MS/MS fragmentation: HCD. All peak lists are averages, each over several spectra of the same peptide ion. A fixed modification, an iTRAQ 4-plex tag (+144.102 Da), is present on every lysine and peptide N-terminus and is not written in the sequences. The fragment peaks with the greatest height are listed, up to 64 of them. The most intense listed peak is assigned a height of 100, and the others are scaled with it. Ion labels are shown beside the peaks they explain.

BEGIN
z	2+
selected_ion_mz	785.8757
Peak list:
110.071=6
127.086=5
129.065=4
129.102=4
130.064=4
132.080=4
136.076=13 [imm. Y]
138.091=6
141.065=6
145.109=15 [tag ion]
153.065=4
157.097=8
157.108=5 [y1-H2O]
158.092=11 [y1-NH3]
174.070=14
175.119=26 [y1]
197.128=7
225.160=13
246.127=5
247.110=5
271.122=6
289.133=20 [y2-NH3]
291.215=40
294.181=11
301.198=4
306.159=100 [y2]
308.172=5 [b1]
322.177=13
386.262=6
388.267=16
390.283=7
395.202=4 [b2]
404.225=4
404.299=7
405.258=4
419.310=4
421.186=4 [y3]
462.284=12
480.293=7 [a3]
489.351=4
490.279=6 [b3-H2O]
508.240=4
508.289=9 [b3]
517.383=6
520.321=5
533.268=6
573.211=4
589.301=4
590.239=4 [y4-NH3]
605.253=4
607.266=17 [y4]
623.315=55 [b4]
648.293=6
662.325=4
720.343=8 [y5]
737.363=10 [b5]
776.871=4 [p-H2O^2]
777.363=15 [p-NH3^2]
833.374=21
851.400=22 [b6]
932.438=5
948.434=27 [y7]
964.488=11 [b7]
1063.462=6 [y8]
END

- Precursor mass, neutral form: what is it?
  1569.737 Da, obtained as 2 × (m/z − 1.00728).

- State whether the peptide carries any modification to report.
  No modification to report.

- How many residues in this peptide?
  Residues: 11.

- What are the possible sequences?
  YSLDNNIWDMR [confident]

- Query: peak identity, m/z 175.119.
  The peak at m/z 175.119 is the ion y1, which here means the last residue (R), charge 1+.